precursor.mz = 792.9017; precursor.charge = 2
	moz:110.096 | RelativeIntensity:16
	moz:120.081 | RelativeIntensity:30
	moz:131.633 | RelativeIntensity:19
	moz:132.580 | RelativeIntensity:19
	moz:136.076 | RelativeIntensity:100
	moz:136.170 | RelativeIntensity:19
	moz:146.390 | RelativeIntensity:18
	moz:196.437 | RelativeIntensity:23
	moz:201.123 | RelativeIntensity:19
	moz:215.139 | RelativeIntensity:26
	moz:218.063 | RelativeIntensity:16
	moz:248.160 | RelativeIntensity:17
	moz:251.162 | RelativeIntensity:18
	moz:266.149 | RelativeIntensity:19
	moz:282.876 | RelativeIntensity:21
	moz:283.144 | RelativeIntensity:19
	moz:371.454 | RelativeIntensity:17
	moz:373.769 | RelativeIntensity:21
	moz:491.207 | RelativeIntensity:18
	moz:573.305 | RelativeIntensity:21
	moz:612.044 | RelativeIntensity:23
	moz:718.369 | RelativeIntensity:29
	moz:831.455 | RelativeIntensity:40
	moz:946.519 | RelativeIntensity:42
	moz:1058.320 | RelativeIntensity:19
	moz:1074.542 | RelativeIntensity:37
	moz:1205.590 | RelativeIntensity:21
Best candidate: LSYFNELENINTK - probable, 90%
Formula: C71H109N17O24
Share of listed intensity explained: 43%
Backbone bonds with an ion: 5 of 12
Species: Sparus aurata
Interpreted peaks: 136.076 [Y immonium]; 831.455 [y7]; 1074.542 [y9]; 120.081 [F immonium]; 718.369 [y6]; 1205.590 [b10-H2O]; 201.123 [b2]; 248.160 [y2]

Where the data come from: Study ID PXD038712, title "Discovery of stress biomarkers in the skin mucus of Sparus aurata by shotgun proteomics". Sample: Sparus aurata. The digestion used trypsin. Instrument used: Q Exactive.